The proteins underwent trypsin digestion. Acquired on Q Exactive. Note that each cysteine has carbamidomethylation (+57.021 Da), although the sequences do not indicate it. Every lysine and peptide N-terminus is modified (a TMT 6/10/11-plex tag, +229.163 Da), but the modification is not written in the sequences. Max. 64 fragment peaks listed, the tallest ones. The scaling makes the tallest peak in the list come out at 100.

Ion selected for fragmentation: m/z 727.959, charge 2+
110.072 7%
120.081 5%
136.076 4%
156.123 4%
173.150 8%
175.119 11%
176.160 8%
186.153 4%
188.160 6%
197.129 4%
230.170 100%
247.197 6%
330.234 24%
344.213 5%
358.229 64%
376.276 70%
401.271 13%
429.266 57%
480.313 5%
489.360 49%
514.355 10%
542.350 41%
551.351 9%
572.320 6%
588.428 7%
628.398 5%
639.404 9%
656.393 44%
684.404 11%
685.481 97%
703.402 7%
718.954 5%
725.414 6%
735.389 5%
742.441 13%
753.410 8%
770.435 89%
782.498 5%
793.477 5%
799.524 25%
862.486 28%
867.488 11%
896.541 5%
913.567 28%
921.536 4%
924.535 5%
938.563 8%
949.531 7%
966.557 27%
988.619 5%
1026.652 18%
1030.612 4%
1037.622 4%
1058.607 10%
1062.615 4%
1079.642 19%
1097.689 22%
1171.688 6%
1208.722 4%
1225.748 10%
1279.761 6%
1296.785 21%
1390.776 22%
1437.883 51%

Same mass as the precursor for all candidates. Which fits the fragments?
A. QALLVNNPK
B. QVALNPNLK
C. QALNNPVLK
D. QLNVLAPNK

The peptide is QALNNPVLK (C). How many b and y ions match? 8 for A, 6 for B, 16 for C and 4 for D.

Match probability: 99%
Fragment ions: [(376.276, "y1"), (489.360, "y2"), (588.428, "y3"), (685.481, "y4"), (799.524, "y5"), (913.567, "y6"), (1026.652, "y7"), (1097.689, "y8"), (358.229, "b1"), (429.266, "b2"), (542.350, "b3"), (656.393, "b4"), (770.435, "b5"), (867.488, "b6"), (966.557, "b7"), (1079.642, "b8"), (782.498, "y5-NH3"), (896.541, "y6-NH3"), (753.410, "b5-NH3"), (949.531, "b7-NH3"), (1062.615, "b8-NH3"), (330.234, "a1"), (401.271, "a2"), (514.355, "a3"), (628.398, "a4"), (742.441, "a5"), (938.563, "a7"), (718.954, "precursor-H2O^2+"), (197.129, "internal-PV"), (230.170, "tag ion")]